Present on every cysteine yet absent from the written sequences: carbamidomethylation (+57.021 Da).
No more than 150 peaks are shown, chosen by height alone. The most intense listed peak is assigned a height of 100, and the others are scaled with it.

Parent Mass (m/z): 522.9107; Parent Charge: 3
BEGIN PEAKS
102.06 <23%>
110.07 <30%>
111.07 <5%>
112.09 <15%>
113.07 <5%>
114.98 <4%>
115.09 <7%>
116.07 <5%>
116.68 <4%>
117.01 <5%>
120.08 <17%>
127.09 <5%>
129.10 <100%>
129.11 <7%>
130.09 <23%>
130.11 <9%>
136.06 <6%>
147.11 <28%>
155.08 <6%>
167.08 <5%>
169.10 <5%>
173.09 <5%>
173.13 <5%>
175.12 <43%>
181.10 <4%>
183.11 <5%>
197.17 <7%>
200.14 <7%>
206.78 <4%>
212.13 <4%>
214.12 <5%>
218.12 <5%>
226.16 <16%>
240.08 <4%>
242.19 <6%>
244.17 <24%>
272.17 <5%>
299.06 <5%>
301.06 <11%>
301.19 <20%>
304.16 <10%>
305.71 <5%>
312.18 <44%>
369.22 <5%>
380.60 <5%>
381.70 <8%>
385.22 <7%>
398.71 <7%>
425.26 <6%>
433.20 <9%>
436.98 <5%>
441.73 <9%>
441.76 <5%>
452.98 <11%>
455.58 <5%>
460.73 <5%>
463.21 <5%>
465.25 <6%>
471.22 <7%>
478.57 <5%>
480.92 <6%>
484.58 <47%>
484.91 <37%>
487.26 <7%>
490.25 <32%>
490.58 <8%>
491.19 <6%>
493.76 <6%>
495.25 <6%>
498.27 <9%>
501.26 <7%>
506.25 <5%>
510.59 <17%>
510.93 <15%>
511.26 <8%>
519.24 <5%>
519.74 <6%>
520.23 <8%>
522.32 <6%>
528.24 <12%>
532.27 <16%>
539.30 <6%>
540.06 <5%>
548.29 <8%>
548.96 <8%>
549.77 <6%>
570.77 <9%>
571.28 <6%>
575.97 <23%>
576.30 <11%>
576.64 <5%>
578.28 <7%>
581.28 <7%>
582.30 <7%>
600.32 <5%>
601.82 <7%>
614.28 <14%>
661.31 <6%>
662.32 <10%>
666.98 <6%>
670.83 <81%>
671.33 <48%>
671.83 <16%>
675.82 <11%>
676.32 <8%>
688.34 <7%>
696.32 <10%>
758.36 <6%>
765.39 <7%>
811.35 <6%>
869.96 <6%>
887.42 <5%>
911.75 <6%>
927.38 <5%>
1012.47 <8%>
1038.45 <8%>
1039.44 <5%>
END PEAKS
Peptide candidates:
1. KLS(+79.97)RDEDDNLGPK | 0.99
Calculated monoisotopic mass: 1565.7087 Da
Share of listed intensity explained: 38%
Cleavages seen: 6 of 12
Protein match: Fibroblast growth factor receptor substrate 2 (FRS2, Q8WU20)
Species: Homo sapiens
Observed mass: 1565.710 Da
Order not fixed by the main ion series: K1-L2, S3-D5, D7-L10
Assignments:
102.06	immonium E
112.09	immonium R-NH3
129.10	y1-H2O
130.09	y1-NH3
130.11	y1-H2O 13C
147.11	y1
226.16	y2-H2O
242.19	b2
244.17	y2
301.19	y3
471.22	b8-H3PO4²⁺
490.25	p-H3PO4³⁺
490.58	p-H3PO4³⁺ 13C
528.24	b9-H3PO4²⁺
570.77	y10-H2O²⁺
571.28	y10-H2O²⁺ 13C
614.28	y11-H3PO4²⁺
670.83	y12-H3PO4²⁺
671.33	y12-H3PO4²⁺ 13C
671.83	y12-H3PO4²⁺ 13C2
758.36	y7
887.42	y8

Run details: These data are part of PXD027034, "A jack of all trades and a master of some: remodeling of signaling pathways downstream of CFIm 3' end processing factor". The sample was taken from Homo sapiens. Sample conditions: material: cultured cells (cell line). MS instrument: Q Exactive HF.